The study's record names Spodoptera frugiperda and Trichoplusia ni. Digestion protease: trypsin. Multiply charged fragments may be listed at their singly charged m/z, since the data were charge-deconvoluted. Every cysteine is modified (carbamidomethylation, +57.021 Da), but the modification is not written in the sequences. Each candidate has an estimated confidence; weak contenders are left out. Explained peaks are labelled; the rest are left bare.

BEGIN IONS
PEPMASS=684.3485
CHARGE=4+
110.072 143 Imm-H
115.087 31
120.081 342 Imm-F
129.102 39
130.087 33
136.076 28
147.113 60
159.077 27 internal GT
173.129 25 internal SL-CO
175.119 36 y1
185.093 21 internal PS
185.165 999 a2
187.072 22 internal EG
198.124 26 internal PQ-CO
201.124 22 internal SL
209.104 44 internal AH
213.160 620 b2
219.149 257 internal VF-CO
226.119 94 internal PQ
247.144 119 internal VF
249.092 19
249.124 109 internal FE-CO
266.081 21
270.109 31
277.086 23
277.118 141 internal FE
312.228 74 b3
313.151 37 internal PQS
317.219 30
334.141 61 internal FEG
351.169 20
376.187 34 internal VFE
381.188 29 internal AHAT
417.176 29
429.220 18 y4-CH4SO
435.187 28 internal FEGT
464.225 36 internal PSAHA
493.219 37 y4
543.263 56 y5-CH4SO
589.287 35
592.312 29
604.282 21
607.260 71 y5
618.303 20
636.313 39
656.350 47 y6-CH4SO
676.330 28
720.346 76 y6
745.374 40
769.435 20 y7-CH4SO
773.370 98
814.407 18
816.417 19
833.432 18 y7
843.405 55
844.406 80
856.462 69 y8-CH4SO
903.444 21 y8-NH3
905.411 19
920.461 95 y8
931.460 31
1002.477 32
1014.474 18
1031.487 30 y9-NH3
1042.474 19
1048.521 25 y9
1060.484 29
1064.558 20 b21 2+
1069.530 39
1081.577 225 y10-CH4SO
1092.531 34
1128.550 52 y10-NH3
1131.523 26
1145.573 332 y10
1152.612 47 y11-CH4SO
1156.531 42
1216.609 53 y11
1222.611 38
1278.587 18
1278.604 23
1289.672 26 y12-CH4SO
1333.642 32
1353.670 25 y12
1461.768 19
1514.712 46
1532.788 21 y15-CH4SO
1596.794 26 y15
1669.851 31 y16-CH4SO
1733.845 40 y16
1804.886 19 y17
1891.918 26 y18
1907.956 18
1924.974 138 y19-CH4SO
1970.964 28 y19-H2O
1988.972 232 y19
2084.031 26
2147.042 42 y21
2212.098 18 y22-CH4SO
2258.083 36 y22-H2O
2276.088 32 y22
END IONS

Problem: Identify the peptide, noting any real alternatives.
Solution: VIVFEGTPSAHATAHAPQSLLNGM(ox)NR
Certainty: 0.99

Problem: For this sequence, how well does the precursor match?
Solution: By calculation the m/z is 684.3487, which means an error of -0.3 ppm.

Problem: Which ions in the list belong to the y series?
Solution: y1, y4, y5, y6, y7, y8, y9, y10, y11, y12, y15, y16, y17, y18, y19, y21 and y22.

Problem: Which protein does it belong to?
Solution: SFRICE_009150 (SFRICE_009150, A0A2H1WUW8, Spodoptera frugiperda), residues 573 to 598 (shared; other genes: 1).

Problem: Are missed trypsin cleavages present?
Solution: Count: 0.